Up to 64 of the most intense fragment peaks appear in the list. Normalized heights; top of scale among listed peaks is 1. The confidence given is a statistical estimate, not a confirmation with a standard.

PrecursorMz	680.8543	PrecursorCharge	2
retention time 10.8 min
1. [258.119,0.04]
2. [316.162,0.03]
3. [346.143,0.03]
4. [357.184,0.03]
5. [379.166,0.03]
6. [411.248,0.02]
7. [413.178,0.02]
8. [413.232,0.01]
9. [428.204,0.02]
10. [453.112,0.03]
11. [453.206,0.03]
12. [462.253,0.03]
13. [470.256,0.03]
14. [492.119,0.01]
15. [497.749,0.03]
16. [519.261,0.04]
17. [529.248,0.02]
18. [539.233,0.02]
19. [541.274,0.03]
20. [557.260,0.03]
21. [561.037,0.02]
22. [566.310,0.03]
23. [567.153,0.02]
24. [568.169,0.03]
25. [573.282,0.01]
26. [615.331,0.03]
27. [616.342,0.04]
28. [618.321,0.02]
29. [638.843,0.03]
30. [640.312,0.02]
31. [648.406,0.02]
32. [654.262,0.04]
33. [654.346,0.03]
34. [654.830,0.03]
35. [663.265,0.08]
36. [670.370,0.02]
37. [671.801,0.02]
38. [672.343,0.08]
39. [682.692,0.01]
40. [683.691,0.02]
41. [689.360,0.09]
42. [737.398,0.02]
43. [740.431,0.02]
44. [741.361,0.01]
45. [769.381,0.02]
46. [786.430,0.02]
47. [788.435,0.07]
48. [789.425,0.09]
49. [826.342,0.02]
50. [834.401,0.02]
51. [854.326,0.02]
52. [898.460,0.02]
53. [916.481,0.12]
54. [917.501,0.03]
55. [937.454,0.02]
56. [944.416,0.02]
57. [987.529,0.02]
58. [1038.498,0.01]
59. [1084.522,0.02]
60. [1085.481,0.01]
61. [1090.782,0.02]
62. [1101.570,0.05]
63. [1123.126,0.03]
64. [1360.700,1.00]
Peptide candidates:
* MKNAQVAVEQSR (secure)
Formula: C55H97N19O19S; Calculated monoisotopic mass: 1359.6929 Da; Bond coverage: 8 of 11; Protein: F-ATPase gamma subunit (CHLRE_15g635850v5, A0A2K3CWG2); Residues: 75-86; Species: Chlamydomonas reinhardtii; Order not fixed by the main ion series: E9-R12
Fragment assignments: b4-NH3 at 428.204; y4 at 519.261; b10-H2O++ at 541.274; b5 at 573.282; y11++ at 615.331; y5 at 618.321; b6-H2O at 654.346; b6 at 672.343; y6 at 689.360; y7 at 788.435; y8-H2O at 898.460; y8 at 916.481; y9 at 987.529; y10-NH3 at 1084.522; y10 at 1101.570; precursor at 1360.700

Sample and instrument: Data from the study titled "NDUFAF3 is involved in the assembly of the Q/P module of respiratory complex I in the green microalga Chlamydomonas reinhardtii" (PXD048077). The sample derives from Chlamydomonas reinhardtii. The sample: material: purified mitochondria; extract: immunoprecipitation eluate. For digestion, trypsin was used. Acquired on Q Exactive.